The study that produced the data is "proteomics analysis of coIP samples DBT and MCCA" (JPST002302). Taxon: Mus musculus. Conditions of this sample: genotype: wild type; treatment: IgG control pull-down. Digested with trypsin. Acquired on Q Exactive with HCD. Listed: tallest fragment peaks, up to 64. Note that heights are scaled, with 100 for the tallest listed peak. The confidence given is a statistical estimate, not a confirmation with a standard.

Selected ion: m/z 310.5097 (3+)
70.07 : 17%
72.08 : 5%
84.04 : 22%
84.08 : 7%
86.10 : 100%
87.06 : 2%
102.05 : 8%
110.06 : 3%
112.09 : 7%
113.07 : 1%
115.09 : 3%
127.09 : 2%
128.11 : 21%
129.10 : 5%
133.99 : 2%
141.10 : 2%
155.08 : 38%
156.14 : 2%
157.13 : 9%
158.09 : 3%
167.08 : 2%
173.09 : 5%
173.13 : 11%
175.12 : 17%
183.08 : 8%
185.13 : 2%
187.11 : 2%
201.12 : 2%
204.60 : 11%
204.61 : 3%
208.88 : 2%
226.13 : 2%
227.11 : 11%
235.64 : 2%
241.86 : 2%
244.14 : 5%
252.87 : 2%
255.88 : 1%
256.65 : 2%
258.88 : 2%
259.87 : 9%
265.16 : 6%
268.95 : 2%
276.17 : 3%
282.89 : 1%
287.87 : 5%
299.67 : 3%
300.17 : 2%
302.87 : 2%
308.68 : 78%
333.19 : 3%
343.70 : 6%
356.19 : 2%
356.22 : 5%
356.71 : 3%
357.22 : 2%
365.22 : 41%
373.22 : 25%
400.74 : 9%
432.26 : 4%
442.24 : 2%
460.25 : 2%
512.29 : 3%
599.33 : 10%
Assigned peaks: 175.12: y1+ +R | 276.17: y2+ +T | 373.22: y3+ +P | 187.11: y3++ | 265.16: y4++ +R | 308.68: y5++ +S | 365.22: y6++ +L | 400.74: y7++ +A | 158.09: y1-NH3+ | 356.19: y3-NH3+ | 512.29: y4-NH3+ | 256.65: y4-NH3++ | 599.33: y5-NH3+ | 299.67: y5-H2O++ | 300.17: y5-NH3++ | 356.22: y6-H2O++ | 356.71: y6-NH3++ | 183.08: b2-H2O+ | 102.05: a1+ | 173.09: a2+ | 157.13: AL-CO internal | 173.13: LS-CO internal | 185.13: AL internal | 201.12: LS internal | 226.13: SR-H2O internal | 244.14: SR internal | 357.22: LSR internal | 442.24: SRPT internal | 70.07: imm. P | 84.04: imm. E-H2O | 86.10: imm. L/I | 112.09: imm. R-NH3
Candidates, best first: {"EALSRPTR": "99%"}
Modifications: none
Precursor mass error: -1.9 ppm
Explained intensity: 71%
Backbone bonds with an ion: 7 of 7
Protein: Alpha-1-syntrophin (Snta1, Q61234)
Species: Mus musculus